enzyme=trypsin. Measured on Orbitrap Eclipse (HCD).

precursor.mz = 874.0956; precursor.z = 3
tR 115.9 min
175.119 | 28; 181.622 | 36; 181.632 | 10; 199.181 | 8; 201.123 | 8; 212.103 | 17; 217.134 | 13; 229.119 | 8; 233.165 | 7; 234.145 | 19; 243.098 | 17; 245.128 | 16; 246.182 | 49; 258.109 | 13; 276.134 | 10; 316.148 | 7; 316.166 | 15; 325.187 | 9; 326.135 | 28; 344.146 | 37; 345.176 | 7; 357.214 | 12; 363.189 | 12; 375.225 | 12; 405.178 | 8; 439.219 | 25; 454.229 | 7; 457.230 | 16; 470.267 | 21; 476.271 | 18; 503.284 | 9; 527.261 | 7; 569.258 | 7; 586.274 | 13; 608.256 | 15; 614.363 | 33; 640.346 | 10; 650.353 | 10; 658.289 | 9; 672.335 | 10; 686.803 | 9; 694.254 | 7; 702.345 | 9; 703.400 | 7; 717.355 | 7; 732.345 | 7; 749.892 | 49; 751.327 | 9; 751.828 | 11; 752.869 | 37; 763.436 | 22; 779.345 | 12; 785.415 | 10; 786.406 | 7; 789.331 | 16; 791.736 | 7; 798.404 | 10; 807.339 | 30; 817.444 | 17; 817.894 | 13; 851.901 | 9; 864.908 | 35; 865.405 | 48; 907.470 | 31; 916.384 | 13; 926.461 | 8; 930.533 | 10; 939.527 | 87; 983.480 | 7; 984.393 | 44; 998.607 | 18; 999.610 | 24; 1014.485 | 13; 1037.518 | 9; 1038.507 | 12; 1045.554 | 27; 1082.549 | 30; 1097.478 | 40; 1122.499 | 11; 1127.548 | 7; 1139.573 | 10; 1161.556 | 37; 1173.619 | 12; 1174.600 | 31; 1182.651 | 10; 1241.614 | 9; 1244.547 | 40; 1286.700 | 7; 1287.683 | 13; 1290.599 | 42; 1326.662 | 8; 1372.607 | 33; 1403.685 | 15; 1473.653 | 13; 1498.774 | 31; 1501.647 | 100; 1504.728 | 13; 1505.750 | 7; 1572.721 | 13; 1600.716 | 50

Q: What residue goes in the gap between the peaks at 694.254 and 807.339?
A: Delta = 113.085; match: leucine or isoleucine (L/I) (residue mass 113.084).

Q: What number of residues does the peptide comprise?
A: The peptide has 24 residues.

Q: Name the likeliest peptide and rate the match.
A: MTMDTGGIPFAPNLEDINNILESK, confident

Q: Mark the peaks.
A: {"234.145": "y2", "345.176": "y3-H2O", "363.189": "y3", "476.271": "y4", "694.254": "b7", "703.400": "y6", "749.892": "y13++", "779.345": "a8", "785.415": "y14++", "789.331": "b8-H2O", "807.339": "b8", "817.444": "y7", "907.470": "y16++", "930.533": "y8", "1045.554": "y9", "1122.499": "b11", "1174.600": "y10", "1287.683": "y11", "1498.774": "y13"}
Probable second peptide in the scan: GGGEELAQLAGVPFLGSVPLDPQLTR/3 at m/z 874.47, with y1 175.119, y5 614.363, b10 926.461, y8 939.527, b11 983.480, b12 1082.549, y11 1182.651